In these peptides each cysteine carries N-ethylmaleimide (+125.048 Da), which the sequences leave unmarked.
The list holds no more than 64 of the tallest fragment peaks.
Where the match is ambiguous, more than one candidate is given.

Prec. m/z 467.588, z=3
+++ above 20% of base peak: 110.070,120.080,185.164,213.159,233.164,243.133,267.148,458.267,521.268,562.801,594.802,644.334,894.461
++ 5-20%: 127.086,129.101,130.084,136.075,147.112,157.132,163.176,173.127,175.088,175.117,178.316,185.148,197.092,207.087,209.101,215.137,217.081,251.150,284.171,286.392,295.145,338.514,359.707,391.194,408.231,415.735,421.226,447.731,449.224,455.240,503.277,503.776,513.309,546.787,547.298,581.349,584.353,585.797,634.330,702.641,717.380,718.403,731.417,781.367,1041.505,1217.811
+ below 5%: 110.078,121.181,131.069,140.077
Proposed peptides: {"IVFFLM[Oxidation]NVHHK": "high"}
Share of listed intensity explained: 57% | Neutral mass: 1399.742 Da
Peak labels:
| m/z | ion |
|---|---|
| 594.80 | y9 2+ |
| 185.16 | a2 |
| 120.08 | Imm-F |
| 267.15 | y2-NH3 |
| 894.46 | y7 |
| 521.27 | y8 2+ |
| 644.33 | y10 2+ |
| 110.07 | Imm-H |
| 562.80 | y9-CH4SO 2+ |
| 213.16 | b2 |
| 147.11 | y1 |
| 447.73 | y7 2+ |
| 421.23 | y3 |
| 295.15 | int FF |
| 781.37 | y6 |
| 284.17 | y2 |
| 717.38 | y6-CH4SO |
| 503.28 | y4-NH3 |
| 634.33 | y5 |
| 391.19 | y6 2+ |
| 415.74 | y7-CH4SO 2+ |
| 129.10 | y1-H2O |
| 130.08 | y1-NH3 |

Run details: The study's record names Yarrowia lipolytica and Rhodotorula toruloides. Conditions of this sample: strain: IFO0880; material: cells; method: label-free data-dependent acquisition, Orbitrap Fusion Lumos. For digestion, trypsin was used. Ions fragmented via HCD.